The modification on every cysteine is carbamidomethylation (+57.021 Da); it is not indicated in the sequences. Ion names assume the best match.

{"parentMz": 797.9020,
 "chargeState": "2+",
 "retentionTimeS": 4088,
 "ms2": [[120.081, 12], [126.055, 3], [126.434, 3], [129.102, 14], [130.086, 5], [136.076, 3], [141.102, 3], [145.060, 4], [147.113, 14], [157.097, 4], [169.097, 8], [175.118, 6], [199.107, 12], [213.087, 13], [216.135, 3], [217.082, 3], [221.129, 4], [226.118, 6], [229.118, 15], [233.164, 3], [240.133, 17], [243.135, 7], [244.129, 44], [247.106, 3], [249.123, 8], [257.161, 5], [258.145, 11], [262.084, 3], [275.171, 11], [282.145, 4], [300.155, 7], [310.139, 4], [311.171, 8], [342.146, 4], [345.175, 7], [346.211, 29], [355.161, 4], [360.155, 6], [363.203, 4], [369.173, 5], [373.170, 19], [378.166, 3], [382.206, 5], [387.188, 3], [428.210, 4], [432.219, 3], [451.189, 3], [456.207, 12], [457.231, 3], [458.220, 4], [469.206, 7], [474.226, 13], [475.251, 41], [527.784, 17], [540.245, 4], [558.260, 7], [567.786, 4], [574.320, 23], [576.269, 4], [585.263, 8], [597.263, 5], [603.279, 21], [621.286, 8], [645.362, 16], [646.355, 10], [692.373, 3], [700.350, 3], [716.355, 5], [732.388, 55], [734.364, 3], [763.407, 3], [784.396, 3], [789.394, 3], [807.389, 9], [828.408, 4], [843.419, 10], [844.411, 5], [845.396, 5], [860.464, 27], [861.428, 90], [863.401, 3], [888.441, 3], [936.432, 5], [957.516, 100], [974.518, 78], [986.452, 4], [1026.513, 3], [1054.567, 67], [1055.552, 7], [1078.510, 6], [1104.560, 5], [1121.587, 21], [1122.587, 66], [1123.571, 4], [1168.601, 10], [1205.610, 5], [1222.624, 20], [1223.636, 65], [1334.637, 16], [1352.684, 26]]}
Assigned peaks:
- y1, 147.113
- y2, 275.171
- y3, 346.211
- y4, 475.251
- y5, 574.320
- y6, 645.362
- y7, 732.388
- y8, 861.428
- y9, 974.518
- y10, 1121.587
- y11, 1222.624
- b2, 145.060
- b3, 244.129
- b4, 373.170
- b5, 474.226
- b6, 621.286
- b7, 734.364
- b8, 863.401
- y1-H2O, 129.102
- y1-NH3, 130.086
- y2-H2O, 257.161
- y2-NH3, 258.145
- y4-NH3, 458.220
- y8-H2O, 843.419
- y8-NH3, 844.411
- y10-NH3, 1104.560
- y11-NH3, 1205.610
- y12-NH3, 1334.637
- b3-H2O, 226.118
- b4-H2O, 355.161
- b5-H2O, 456.207
- b6-H2O, 603.279
- b7-H2O, 716.355
- b8-H2O, 845.396
- a3, 216.135
- a4, 345.175
- precursor-NH3(2+), 789.394
- internal-GV, 157.097
- internal-ES, 217.082
- internal-TF-CO, 221.129
- internal-VE, 229.118
- internal-LE, 243.135
- internal-TF, 249.123
- internal-AVE-H2O, 282.145
- internal-AVE, 300.155
- internal-ETF-H2O, 360.155
- internal-ETF, 378.166
- internal-GVET, 387.188
- imm. F, 120.081
ID: SGVETFLESAVEAQK
How sure: 99%
Also possible: nothing close
Precursor error: +0.5 ppm
Share of listed intensity explained: 54%
Cleavages seen: 13 of 14
Species: Sordaria macrospora
Observed mass: 1593.789 Da
Order not fixed by the main ion series: S1-G2
Likely interfering peptide: AAPAAGGDAGPLEM(ox)NPPPAFIQER, charge 3, m/z 798.39; its peaks: y1 175.118, b3 240.133, b4 311.171, b5 382.206, y3 432.219, y5 692.373, y6 763.407, y7 860.464, y8 957.516, y9 1054.567, b13 1078.510

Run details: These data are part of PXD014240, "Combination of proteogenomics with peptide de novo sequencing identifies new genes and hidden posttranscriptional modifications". This sample is of Sordaria macrospora origin. Conditions of this sample: strain: R19027 (wild type); genotype: wild type; genome: PRJNA391581; material: mycelium; time: 7 days; medium: BMM liquid medium; method: trypsin digestion, pH 8. Protein digestion was performed with trypsin.